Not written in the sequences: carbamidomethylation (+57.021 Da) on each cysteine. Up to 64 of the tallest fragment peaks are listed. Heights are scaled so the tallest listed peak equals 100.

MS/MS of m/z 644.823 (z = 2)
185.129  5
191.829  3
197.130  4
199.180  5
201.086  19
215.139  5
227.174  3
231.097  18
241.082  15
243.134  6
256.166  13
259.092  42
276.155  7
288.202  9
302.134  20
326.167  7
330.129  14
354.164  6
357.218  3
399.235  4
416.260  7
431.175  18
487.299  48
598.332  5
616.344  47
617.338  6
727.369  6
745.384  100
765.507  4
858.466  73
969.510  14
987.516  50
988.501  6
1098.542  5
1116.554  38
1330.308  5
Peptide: TAEEIEEAQLR, probability 0.99
PTMs: none
Formula: C53H89N15O22
Bonds covered: 8 of 10
From protein: Cilia- and flagella-associated protein 45 (LMXM_10_1150, E9ANC5)
Protein positions: 100-110
Precursor neutral mass: 1287.631 Da
Peak labels:
- y2, 288.202
- y3, 416.260
- y4, 487.299
- y5, 616.344
- y6, 745.384
- y7, 858.466
- y8, 987.516
- y9, 1116.554
- b3, 302.134
- b4, 431.175
- y3-NH3, 399.235
- y5-H2O, 598.332
- y6-H2O, 727.369
- y8-H2O, 969.510
- y9-H2O, 1098.542
- int(AE), 201.086
- int(EI-CO), 215.139
- int(EE-CO), 231.097
- int(EE-H2O), 241.082
- int(EI), 243.134
- int(EE), 259.092
- int(AEE), 330.129

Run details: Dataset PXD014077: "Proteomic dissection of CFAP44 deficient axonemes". Sample origin: Leishmania mexicana MHOM/GT/2001/U1103. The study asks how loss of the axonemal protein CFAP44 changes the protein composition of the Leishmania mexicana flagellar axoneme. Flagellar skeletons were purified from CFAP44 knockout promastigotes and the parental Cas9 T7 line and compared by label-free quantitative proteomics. Conditions of this sample: strain: MHOM/GT/2001/U1103 Cas9 T7; material: flagellar skeletons (axonemes) of promastigotes; genotype: parental (Cas9 T7); extract: detergent- and salt-insoluble flagellar skeleton fraction. Proteins were digested with trypsin. How were the spectra acquired? On Q Exactive, using HCD.